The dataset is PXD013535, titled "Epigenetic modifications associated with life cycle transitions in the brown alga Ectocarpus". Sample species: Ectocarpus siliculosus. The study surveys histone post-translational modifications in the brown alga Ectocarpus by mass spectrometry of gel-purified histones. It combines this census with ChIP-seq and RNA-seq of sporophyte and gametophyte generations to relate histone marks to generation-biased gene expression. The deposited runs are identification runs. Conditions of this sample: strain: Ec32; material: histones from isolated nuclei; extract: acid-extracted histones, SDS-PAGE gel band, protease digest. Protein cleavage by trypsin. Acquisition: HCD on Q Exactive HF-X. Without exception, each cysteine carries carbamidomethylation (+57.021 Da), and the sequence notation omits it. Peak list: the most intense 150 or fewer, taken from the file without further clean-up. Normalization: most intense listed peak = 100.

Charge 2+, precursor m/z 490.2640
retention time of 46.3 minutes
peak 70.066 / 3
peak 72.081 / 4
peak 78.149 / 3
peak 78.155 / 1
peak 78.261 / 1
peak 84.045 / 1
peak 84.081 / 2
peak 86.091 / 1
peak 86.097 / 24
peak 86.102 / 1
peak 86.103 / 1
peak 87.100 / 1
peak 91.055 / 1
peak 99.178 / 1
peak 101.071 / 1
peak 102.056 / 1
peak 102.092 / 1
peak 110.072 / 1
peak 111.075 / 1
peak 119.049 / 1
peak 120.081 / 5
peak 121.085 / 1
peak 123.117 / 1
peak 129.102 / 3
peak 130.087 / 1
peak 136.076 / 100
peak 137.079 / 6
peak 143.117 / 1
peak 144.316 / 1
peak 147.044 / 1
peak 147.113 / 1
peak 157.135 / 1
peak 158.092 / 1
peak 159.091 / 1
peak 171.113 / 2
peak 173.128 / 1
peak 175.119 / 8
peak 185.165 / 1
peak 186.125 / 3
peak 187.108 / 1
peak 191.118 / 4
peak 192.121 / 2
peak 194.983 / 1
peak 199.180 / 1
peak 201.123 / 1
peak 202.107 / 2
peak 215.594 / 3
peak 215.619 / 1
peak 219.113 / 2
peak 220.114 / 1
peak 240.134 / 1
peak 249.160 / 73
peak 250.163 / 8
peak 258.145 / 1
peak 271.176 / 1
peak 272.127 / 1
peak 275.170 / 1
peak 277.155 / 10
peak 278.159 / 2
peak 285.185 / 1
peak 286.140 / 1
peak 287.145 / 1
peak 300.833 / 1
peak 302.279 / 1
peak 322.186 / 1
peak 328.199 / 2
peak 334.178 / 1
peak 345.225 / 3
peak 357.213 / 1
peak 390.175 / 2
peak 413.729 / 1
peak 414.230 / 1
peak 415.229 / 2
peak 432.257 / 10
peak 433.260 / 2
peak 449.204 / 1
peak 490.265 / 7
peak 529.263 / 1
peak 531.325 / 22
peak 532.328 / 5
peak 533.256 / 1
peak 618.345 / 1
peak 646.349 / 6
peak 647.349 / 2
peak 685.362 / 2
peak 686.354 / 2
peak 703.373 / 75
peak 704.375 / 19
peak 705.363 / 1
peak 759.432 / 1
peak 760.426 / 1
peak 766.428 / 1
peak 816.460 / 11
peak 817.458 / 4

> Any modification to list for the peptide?
No reportable modification.

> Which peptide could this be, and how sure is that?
{"YLGDVSGIR": 0.99}

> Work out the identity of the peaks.
136.076 = imm(Y); 703.373 = y7; 249.160 = a2; 86.097 = imm(L/I); 531.325 = y5; 704.375 = y7 iso1; 816.460 = y8; 432.257 = y4; 277.155 = b2; 250.163 = a2 iso1; 175.119 = y1; 490.265 = parent++; 137.079 = imm(Y) iso1; 646.349 = y6; 532.328 = y5 iso1; 72.081 = imm(V); 817.458 = y8 iso1; 345.225 = y3; 415.229 = y4-NH3; 171.113 = LG internal; 647.349 = y6 iso1; 328.199 = y3-NH3; 278.159 = b2 iso1; 685.362 = y7-H2O; 686.354 = y7-NH3; 433.260 = y4 iso1; 158.092 = y1-NH3; 286.140 = LGD internal; 449.204 = b4; 334.178 = b3; 87.100 = imm(L/I) iso1; 258.145 = SGI internal; 143.117 = LG-CO internal; 187.108 = VS internal; 271.176 = y2-NH3; 357.213 = VSGI internal; 240.134 = SGI-H2O internal

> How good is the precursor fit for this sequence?
By calculation the m/z is 490.2640, which means an error of 0.0 ppm.

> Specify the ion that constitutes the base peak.
m/z 136.076 is identified as imm(Y), representing the immonium ion of tyrosine.

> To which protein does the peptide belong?
Phosphoglycerate mutase (Esi_0006_0075, D8LQF3), residues 308 to 316.